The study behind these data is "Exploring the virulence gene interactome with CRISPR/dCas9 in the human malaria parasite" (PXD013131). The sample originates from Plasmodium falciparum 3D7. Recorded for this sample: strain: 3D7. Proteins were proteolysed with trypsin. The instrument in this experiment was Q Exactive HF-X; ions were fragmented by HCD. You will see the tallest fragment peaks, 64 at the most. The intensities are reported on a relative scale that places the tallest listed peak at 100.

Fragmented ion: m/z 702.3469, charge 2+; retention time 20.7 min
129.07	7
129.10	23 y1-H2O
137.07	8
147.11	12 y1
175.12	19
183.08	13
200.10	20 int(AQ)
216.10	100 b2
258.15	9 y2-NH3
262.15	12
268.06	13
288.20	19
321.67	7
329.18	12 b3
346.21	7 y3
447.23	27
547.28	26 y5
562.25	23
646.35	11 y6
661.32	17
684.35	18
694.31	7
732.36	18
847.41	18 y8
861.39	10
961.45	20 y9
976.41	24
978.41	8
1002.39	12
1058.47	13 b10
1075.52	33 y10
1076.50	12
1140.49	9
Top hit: TNINNSNVSNAQK (99%)
Mods: none | Theoretical neutral mass: 1402.6801 Da | Explained intensity: 52% | Bonds covered: 8 of 12 | Source protein: Uncharacterized protein (PF3D7_1115800, Q8IIK7) | Protein positions: 180-192 | Protein's organism: Plasmodium falciparum